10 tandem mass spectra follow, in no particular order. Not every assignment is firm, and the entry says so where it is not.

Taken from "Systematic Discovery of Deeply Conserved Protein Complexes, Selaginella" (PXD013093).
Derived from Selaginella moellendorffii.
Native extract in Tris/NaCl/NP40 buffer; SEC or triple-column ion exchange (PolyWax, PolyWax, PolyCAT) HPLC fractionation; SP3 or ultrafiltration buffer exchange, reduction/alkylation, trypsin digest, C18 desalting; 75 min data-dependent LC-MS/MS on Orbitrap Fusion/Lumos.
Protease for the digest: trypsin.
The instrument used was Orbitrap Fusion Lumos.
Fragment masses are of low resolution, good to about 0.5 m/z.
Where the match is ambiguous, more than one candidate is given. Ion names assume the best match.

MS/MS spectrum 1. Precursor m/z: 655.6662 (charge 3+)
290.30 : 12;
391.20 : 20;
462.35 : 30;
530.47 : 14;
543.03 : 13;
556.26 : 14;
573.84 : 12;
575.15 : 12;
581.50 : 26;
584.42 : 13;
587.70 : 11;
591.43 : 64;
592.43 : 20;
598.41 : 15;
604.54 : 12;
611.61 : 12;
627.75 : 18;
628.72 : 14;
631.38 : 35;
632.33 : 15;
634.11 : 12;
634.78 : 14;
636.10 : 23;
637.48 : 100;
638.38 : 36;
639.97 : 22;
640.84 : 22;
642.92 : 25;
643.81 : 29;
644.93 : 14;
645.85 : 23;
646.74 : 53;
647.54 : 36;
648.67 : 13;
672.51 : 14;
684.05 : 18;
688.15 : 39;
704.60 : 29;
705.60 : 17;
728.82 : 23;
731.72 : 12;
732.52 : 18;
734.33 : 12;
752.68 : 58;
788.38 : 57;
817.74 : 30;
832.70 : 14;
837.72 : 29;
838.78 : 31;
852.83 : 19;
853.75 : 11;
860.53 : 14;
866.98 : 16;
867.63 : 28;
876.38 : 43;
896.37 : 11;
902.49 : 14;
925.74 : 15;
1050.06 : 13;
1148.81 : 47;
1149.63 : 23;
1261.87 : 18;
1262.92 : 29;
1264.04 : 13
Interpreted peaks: no assignments
Putative peptide: unassigned

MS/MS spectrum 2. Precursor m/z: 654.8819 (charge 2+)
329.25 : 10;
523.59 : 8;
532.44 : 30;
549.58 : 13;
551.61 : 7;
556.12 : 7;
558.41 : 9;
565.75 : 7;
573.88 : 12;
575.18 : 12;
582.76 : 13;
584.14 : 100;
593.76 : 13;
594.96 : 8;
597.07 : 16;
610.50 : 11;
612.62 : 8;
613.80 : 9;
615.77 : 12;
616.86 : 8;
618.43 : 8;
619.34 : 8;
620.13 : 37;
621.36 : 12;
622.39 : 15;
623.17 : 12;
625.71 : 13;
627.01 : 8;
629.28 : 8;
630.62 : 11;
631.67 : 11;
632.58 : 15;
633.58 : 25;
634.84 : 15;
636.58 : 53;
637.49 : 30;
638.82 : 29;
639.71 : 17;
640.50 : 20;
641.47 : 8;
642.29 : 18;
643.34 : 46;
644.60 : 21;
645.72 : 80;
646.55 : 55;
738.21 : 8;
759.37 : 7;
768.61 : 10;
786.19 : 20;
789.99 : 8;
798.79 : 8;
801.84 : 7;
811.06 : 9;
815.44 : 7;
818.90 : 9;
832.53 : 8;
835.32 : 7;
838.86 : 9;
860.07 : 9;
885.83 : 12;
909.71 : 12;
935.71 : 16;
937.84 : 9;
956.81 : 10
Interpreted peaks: no assignments
Putative peptide: unassigned

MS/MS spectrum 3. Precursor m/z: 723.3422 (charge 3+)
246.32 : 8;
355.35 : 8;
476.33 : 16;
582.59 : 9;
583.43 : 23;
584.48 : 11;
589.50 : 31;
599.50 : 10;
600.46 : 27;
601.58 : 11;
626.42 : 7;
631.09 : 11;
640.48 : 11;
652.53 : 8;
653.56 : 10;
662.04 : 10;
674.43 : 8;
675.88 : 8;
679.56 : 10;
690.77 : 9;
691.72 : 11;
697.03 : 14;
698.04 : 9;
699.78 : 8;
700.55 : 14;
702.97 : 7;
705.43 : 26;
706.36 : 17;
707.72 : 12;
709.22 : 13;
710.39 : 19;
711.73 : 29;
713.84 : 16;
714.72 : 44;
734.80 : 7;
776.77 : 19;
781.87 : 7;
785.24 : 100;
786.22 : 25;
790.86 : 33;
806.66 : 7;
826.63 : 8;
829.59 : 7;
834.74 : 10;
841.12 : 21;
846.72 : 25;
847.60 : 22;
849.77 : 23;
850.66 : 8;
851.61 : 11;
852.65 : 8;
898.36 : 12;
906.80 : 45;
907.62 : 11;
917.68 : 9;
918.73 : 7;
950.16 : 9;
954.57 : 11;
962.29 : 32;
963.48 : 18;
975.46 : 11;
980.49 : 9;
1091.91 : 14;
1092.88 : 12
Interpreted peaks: no assignments
Putative peptide: unidentified

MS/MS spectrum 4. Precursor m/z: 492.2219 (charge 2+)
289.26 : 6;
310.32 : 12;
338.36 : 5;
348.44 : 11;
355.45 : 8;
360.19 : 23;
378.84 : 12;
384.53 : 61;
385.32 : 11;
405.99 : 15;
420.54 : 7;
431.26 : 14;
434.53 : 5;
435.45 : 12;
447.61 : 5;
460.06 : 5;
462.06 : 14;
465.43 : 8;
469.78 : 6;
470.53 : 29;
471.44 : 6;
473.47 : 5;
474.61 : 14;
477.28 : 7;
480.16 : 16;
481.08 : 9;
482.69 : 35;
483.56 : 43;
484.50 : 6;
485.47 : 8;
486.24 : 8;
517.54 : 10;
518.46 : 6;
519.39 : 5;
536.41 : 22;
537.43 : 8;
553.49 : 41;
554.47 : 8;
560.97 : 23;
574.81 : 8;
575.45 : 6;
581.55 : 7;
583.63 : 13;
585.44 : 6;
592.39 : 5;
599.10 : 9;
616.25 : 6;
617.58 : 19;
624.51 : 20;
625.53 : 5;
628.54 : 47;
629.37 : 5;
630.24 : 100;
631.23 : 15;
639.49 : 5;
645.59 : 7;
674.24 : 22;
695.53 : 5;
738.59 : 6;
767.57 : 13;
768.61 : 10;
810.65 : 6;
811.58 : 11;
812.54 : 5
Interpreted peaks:
y5 553.49
y6 +A 624.51
y7 +A 695.53
y7(2+) 348.44
y8 +D 810.65
y8(2+) 405.99
b2 +(ac)-MD 289.26
b3 +A 360.19
b4 +A 431.26
b6 +GP 585.44
y5-NH3 536.41
prec-H2O(2+) 483.56
y5-NH3 M+1 537.43
y5 M+1 554.47
y6 M+1 625.53
Putative peptide: (ac)-MDAAGPSHR [0.35]

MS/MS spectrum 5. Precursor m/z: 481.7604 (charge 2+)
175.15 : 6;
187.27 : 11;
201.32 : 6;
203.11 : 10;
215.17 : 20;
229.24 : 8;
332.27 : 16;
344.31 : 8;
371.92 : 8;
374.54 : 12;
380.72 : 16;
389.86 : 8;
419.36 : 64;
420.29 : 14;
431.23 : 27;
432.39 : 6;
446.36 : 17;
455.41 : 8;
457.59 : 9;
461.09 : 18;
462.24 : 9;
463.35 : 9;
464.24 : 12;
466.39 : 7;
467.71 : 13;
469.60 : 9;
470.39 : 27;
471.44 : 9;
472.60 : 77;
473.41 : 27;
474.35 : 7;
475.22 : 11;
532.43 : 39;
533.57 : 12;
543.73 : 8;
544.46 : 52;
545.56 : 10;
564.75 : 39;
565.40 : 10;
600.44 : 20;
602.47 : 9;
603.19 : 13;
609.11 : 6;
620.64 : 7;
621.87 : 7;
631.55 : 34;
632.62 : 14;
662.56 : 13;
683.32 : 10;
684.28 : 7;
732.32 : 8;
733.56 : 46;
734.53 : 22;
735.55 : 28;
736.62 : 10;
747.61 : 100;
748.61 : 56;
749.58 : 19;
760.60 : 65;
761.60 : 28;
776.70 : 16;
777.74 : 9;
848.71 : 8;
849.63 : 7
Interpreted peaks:
y3 +PFR 419.36
y4 +I 532.43
y5 +V 631.55
y6 +E 760.60
y7(2+) +M 446.36
b2 +AM 203.11
b3 +E 332.27
b4 +V 431.23
b5 +I 544.46
y6-H2O(2+) 371.92
prec-H2O(2+) 472.60
y3 M+1 420.29
b4 M+1 432.39
y4 M+1 533.57
b5 M+1 545.56
y5 M+1 632.62
y6 M+1 761.60
Putative peptide: AMEVIPFR [0.85]

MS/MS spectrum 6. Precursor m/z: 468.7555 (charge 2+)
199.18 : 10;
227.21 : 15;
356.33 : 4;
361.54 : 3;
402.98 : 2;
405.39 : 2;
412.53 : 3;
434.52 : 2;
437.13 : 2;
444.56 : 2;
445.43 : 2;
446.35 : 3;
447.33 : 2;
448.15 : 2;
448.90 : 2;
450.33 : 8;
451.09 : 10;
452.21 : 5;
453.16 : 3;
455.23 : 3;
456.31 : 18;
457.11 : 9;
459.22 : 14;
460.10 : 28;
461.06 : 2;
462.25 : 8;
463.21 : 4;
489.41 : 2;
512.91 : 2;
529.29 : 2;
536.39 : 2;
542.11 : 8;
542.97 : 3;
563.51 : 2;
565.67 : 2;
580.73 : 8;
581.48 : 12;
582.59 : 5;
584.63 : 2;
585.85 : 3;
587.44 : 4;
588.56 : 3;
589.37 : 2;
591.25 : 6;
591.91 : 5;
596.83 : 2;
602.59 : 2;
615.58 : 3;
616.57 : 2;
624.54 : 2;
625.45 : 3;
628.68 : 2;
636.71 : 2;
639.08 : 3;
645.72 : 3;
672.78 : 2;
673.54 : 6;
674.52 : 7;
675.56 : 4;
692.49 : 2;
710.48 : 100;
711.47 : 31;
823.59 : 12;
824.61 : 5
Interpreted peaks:
y5 581.48
y6 +E 710.48
y7 +L 823.59
b2 +IL 227.21
b3 +E 356.33
y6-H2O 692.49
a2 199.18
prec-H2O(2+) 460.10
y5 M+1 582.59
y6 M+1 711.47
y7 M+1 824.61
Putative peptide: ILEEFTGK [0.55]

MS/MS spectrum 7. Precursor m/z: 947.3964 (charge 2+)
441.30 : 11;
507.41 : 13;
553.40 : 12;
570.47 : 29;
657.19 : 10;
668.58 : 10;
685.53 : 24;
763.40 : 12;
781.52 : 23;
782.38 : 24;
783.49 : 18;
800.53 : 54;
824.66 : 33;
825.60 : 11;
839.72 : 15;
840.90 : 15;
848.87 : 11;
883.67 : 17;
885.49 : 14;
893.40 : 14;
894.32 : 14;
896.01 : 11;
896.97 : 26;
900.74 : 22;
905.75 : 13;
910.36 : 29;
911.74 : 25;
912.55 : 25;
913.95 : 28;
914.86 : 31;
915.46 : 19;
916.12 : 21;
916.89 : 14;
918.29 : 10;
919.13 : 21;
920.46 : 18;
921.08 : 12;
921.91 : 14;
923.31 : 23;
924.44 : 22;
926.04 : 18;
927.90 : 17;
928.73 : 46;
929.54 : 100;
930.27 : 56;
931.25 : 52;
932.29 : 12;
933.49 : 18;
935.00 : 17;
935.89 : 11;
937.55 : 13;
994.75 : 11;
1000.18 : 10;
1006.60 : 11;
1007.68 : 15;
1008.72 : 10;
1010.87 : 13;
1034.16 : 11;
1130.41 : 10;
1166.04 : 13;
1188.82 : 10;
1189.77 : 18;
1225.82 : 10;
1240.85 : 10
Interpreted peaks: no assignments
Putative peptide: unassigned

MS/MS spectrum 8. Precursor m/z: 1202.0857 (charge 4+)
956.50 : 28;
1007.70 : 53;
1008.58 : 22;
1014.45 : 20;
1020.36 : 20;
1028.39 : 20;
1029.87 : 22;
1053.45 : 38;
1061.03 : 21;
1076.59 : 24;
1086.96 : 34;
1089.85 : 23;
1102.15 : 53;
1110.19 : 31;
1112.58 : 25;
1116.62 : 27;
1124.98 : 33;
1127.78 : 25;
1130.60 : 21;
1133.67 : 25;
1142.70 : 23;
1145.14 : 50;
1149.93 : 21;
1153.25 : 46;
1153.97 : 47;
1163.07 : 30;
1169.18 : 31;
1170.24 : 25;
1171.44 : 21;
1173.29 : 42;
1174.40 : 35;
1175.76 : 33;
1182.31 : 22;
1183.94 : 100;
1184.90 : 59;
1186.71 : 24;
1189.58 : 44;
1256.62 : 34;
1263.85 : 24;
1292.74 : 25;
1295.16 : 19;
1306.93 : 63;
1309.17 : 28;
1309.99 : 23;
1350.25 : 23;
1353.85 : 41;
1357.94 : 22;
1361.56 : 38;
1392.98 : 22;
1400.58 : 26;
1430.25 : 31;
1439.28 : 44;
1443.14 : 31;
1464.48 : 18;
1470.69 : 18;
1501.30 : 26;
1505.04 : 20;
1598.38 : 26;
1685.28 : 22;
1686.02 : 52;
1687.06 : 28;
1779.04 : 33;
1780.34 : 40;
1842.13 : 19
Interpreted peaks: no assignments
Putative peptide: no confident match

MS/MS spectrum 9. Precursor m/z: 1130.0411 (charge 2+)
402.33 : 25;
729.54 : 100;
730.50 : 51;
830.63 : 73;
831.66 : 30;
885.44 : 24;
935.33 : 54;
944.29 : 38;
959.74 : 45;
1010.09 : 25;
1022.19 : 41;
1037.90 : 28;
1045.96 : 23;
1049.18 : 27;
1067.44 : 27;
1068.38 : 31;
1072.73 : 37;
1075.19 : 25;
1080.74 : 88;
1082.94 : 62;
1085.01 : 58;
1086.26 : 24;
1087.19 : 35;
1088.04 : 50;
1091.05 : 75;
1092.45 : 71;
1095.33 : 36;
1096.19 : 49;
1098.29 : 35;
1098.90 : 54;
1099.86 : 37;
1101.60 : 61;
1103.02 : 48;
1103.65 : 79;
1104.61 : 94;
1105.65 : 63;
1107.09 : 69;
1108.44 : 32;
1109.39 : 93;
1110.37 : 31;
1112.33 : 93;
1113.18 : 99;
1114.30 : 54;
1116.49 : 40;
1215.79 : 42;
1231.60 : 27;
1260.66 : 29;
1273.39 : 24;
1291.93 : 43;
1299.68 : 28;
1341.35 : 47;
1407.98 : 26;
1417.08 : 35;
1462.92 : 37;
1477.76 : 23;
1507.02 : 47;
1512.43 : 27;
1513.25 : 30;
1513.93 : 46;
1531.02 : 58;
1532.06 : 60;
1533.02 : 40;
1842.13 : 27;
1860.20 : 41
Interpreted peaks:
y4 402.33
y7 +PET 729.54
y8 +T 830.63
y9 +E 959.74
y10 +L 1072.73
y13 +SQE 1417.08
b15 1531.02
y7 M+1 730.50
y8 M+1 831.66
b15 M+1 1532.06
Putative peptide: LEDGGGNLSSQELETPETPTGK [0.60]

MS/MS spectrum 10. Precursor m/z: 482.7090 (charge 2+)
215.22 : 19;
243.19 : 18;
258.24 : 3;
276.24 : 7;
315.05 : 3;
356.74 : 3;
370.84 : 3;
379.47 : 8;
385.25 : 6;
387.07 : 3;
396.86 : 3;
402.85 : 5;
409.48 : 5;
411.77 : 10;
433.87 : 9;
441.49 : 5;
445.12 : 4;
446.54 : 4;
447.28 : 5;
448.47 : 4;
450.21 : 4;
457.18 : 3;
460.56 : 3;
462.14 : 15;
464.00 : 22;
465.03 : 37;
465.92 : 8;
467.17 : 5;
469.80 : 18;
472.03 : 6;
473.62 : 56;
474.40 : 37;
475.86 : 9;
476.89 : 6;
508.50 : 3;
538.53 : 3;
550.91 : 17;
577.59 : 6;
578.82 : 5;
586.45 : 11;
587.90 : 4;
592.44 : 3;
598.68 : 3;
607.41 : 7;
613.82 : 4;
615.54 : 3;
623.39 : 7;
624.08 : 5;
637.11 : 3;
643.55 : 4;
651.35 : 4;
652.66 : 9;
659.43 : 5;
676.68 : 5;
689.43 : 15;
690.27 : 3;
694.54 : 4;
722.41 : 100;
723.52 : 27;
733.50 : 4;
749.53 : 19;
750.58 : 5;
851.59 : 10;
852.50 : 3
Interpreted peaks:
y2 +EK 276.24
y5 +TDD 607.41
y6 +D 722.41
y7 +E 851.59
b2 +LE 243.19
b6 689.43
y2-H2O 258.24
a2 215.22
prec-H2O(2+) 473.62
b6 M+1 690.27
y6 M+1 723.52
y7 M+1 852.50
Putative peptide: LEDTDDEK [0.30]